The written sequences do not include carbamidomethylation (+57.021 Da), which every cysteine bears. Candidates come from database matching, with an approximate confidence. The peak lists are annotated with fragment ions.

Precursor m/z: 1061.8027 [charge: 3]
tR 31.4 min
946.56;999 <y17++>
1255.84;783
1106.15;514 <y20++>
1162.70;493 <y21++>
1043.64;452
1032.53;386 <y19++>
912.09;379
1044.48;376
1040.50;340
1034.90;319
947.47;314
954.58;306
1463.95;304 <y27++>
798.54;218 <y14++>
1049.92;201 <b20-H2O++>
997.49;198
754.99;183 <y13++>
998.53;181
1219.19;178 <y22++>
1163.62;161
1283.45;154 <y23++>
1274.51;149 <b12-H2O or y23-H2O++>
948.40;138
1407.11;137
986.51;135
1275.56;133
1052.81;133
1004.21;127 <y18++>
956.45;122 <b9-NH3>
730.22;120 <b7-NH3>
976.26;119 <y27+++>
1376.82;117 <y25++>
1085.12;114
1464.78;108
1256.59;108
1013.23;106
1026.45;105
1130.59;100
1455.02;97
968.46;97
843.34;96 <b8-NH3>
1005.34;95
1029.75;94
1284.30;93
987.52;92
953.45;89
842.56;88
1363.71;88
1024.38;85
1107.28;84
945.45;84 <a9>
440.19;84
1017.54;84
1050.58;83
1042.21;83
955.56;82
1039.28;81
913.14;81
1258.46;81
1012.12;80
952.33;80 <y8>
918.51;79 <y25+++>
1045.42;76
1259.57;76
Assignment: QESSGEEIIM(+15.99)GDPAQSPESKDSTEMSLER
How sure: 90%
Alternative assignments: nothing close
Formula: C127H207N35O56S2; Stretches of unproven order: Q1-E2, G5-E6, P13-Q15, P17-D21, S22-R29

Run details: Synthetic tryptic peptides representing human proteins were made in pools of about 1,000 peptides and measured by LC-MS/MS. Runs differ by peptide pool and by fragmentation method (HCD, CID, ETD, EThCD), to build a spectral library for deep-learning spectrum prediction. Sample details: run type: standard; material: synthetic tryptic peptide pool. Instrument: Orbitrap Fusion ETD, CID. Expect fragment mass errors of up to 0.5 m/z. Material: synthetic peptides.